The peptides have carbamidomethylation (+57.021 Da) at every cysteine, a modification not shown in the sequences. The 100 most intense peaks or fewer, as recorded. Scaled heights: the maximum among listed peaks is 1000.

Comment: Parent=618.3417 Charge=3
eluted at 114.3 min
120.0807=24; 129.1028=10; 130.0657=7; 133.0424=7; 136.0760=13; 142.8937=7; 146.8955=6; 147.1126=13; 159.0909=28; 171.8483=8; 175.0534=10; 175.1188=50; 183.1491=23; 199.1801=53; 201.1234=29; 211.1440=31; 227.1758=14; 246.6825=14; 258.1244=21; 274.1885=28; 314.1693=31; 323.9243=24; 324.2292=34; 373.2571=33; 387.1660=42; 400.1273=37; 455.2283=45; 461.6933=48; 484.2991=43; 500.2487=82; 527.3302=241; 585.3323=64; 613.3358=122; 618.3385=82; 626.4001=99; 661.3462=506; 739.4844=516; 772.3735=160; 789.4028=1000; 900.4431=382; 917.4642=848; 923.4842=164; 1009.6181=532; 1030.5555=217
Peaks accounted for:
| m/z | ion |
|---|---|
| 175.1188 | y1 +R |
| 274.1885 | y2 +V |
| 373.2571 | y3 +V |
| 661.3462 | y5 +CQ |
| 789.4028 | y6 +Q |
| 917.4642 | y7 +Q |
| 1030.5555 | y8 +L |
| 258.1244 | b2 +WA |
| 387.1660 | b3 +E |
| 500.2487 | b4 +L |
| 613.3358 | b5 +L |
| 772.3735 | y6-NH3 |
| 900.4431 | y7-NH3 |
| 618.3385 | parent+++ |
| 183.1491 | int LP-CO |
| 199.1801 | int LL-CO |
| 211.1440 | int LP |
| 227.1758 | int LL |
| 314.1693 | int AEL |
| 324.2292 | int LLP |
| 133.0424 | immonium C(cam) |
| 159.0909 | immonium W |
Leading candidate: WAELLPLLQQCQVVR
Est. probability: 0.99
Formula: C84H137N23O22S
Theoretical neutral mass: 1852.0029 Da
Precursor error: +0.2 ppm
Cleavages seen: 11 of 14
From protein: Ribonuclease inhibitor (RNH1, P13489)
Observed mass: 1852.003 Da

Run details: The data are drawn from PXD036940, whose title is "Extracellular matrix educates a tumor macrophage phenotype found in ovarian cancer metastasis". Organism: Homo sapiens. Sample details: clinical group: ovarian cancer metastasis; extract: ECM enrichment, urea solubilization, trypsin digest. Protein digestion was performed with trypsin. The mass spectrometer was Q Exactive.